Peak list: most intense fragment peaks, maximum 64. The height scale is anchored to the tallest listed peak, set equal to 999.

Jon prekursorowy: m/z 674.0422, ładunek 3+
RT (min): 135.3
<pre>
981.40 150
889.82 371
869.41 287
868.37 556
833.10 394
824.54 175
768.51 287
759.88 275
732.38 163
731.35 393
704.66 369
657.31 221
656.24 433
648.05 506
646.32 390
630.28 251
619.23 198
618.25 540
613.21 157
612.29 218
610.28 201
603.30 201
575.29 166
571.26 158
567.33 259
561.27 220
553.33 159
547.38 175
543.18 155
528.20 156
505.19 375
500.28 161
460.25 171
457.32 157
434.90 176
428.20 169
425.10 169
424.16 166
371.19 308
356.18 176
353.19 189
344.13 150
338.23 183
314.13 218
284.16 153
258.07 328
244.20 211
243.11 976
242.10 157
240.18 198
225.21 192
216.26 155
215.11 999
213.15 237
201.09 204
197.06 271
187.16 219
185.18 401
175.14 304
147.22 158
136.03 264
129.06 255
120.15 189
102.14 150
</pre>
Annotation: y1+ at 175.14; a2+ at 215.11; b2+ at 243.11; y3-NH3+ at 344.13; b3+ at 356.18; y8++ at 434.90; y5+ at 505.19; y11++ at 612.29; y6+ at 618.25; y6+ M+1 at 619.23; y12++ at 648.05; y13++ at 704.66; y7+ at 731.35; y7+ M+1 at 732.38; y14++ at 768.51; y15++ at 833.10; y8+ at 868.37; y8+ M+1 at 869.41; y16++ at 889.82
Best match: ELLEQIAELLHILGSADR
Posterior probability: 99%
Chemical formula: C89H150N24O29
Mass error: +2.3 ppm
Explained intensity: 44%
Cleavages seen: 11 of 17
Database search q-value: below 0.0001
Order taken from the database: E1-L2, E8-L10, G14-D17

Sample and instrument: This sample is of Salmonella phage SPN3US origin. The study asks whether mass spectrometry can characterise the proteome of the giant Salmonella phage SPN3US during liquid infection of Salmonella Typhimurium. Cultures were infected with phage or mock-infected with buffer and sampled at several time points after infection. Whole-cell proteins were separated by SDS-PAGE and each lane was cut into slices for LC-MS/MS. Proteolysis was carried out with trypsin. Instrument used: Orbitrap Fusion Lumos. Fragment tolerance: 0.5 m/z.